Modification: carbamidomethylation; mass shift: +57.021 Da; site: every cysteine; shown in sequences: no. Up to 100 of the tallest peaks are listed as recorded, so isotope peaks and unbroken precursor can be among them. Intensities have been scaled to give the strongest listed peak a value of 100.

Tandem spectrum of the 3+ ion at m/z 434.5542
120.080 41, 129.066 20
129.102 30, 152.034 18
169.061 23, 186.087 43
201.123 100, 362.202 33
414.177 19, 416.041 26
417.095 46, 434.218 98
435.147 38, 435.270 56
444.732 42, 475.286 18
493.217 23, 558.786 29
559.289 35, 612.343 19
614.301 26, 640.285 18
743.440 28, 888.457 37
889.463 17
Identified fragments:
362.202,y3 +SQK
475.286,y4 +I
612.343,y5 +H
888.457,y7 +FE
444.732,y7++
558.786,y9++ +DI
186.087,b2 +GQ
129.102,y1-H2O
614.301,y10-NH3++
169.061,b2-NH3
201.123,int. IS
414.177,int. FEH
120.080,immonium F
559.289,y9++ 13C
889.463,y7 13C
Possible identities:
1) GQDIFEHISQK - 0.99
Mods: none
Chemical formula: C57H88N16O19
Error: -0.3 ppm
Share of listed intensity explained: 58%
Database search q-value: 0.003
Observed mass: 1300.641 Da

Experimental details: Conditions of this sample: material: biological traces on historical clothing; extract: SDS-PAGE single band, trypsin digest. The protein sample was treated with trypsin for digestion. Spectra from Orbitrap Astral.